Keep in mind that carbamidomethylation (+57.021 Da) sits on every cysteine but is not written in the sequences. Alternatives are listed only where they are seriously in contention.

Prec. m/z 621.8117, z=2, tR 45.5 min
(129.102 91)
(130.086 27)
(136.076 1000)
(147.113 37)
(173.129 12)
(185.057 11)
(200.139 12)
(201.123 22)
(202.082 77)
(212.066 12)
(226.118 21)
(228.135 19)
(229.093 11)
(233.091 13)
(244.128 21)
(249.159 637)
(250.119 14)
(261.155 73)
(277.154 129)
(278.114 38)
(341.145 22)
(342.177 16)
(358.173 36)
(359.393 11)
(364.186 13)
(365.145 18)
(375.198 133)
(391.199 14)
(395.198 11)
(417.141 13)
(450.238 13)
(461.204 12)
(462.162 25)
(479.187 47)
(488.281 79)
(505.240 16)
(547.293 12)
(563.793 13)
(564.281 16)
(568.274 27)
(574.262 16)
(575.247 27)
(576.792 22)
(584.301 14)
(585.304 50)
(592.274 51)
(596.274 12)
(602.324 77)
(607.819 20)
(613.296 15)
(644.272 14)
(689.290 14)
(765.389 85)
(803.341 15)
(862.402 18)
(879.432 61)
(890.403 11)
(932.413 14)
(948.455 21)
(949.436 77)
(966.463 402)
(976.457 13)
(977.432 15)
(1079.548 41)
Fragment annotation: y1 = 147.113 | y2 = 261.155 | y3 = 375.198 | y4 = 488.281 | y5 = 602.324 | y6 = 765.389 | y7 = 879.432 | y8 = 966.463 | y9 = 1079.548 | b2 = 277.154 | b3 = 364.186 | y1-H2O = 129.102 | y1-NH3 = 130.086 | y2-NH3 = 244.128 | y3-NH3 = 358.173 | y5-NH3 = 585.304 | y7-NH3 = 862.402 | y8-H2O = 948.455 | y8-NH3 = 949.436 | b4-NH3 = 461.204 | a2 = 249.159 | precursor-NH3²⁺ = 613.296 | int. LS-CO = 173.129 | int. NL-CO = 200.139 | int. LS = 201.123 | int. SN = 202.082 | int. NL = 228.135 | int. NN = 229.093 | int. NY-CO = 250.119 | int. NY = 278.114 | int. NLN = 342.177 | int. SNY = 365.145 | int. YNL = 391.199 | int. SNYN = 479.187 | int. NYNL = 505.240 | imm(Y) = 136.076
Best candidate: YLSNYNLNNK
Estimated confidence: firm
Molecular formula: C55H83N15O18
Cleavages seen: 9 of 9
Order taken from the database: none

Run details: Digestion protease: trypsin. Acquired on Orbitrap Exploris 480 with HCD.